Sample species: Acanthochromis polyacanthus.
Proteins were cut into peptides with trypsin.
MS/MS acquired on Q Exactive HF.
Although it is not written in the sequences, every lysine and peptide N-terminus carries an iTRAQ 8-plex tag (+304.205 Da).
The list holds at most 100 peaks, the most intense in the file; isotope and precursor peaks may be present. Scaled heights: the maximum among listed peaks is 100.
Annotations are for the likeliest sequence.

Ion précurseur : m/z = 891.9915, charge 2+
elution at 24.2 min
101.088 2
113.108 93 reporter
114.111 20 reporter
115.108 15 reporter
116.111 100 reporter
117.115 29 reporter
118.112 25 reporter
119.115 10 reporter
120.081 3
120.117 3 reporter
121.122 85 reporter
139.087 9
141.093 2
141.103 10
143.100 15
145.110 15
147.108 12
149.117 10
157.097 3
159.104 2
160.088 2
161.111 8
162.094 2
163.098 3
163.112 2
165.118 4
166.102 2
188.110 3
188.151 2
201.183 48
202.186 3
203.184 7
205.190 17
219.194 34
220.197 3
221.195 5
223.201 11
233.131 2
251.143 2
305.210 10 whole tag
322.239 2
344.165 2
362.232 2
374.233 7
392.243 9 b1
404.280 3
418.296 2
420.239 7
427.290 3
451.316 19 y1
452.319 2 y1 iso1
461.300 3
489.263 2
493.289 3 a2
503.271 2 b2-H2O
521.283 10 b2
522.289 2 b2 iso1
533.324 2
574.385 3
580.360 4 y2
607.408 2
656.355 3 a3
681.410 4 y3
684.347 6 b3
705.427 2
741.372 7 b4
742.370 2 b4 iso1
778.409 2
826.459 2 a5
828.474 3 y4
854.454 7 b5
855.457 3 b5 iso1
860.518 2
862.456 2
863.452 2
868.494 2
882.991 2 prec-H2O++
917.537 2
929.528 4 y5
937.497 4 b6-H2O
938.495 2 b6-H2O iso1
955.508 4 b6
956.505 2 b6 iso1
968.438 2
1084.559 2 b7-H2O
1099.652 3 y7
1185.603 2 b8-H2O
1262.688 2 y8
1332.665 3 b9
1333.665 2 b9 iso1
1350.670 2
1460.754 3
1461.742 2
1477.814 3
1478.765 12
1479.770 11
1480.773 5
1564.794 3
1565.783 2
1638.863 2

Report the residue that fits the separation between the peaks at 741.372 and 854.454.
Taking the difference yields 113.082, in agreement with leucine or isoleucine (L/I), residue mass 113.084.

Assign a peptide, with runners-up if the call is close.
SEYGLTFTEK
Match confidence: 0.99
Runners-up: none

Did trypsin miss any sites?
There are none.

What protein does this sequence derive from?
Non-selective voltage-gated ion channel VDAC2 (A0A3Q1EJC2), residues 65 to 74.

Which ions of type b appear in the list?
b1, b2, b3, b4, b5, b6 and b9.